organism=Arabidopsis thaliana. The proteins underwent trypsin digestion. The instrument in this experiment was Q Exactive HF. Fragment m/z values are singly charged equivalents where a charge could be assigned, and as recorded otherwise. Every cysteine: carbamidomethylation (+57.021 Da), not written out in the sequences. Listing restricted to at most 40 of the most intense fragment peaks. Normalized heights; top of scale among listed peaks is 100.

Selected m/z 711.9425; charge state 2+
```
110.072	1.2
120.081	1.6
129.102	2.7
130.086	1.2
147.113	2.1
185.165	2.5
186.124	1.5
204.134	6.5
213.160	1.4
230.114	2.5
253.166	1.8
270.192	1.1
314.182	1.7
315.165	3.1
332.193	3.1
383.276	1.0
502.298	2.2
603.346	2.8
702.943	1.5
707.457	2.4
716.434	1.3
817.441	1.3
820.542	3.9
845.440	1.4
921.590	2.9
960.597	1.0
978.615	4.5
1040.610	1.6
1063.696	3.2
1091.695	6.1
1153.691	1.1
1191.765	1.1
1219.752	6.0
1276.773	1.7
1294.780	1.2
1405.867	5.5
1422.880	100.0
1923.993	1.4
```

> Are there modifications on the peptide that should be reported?
No, none.

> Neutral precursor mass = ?
With 1.00728 as the proton mass, (m/z − 1.00728) × 2 = 1421.870 Da.

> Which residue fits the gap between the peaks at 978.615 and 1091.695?
Observed 113.080, residue mass 113.084, matched to leucine or isoleucine (L/I).

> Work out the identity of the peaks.
147.113 [y1 +K], 204.134 [y2 +G], 332.193 [y3 +Q], 502.298 [y5 +GL], 603.346 [y6 +T], 716.434 [y7 +L], 1040.610 [y10 +PNI], 1153.691 [y11 +L], 270.192 [b2 +LR], 383.276 [b3 +L], 707.457 [b6 +PNI], 820.542 [b7 +L], 921.590 [b8 +T], 978.615 [b9 +G], 1091.695 [b10 +L], 1219.752 [b11 +Q], 1276.773 [b12 +G], 129.102 [y1-H2O], 130.086 [y1-NH3], 186.124 [y2-H2O], 314.182 [y3-H2O], 315.165 [y3-NH3], 253.166 [b2-NH3], 960.597 [b9-H2O], 1063.696 [a10], 1191.765 [a11], 702.943 [parent-H2O^2], 1422.880 [parent]

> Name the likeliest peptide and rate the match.
LRLPNILTGLQGK
ID confidence: high, 99%
Alternative assignments: none

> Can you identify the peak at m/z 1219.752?
Ion b11 is the peak at m/z 1219.752: the first 11 residues (LRLPNILTGLQ), charge 1+.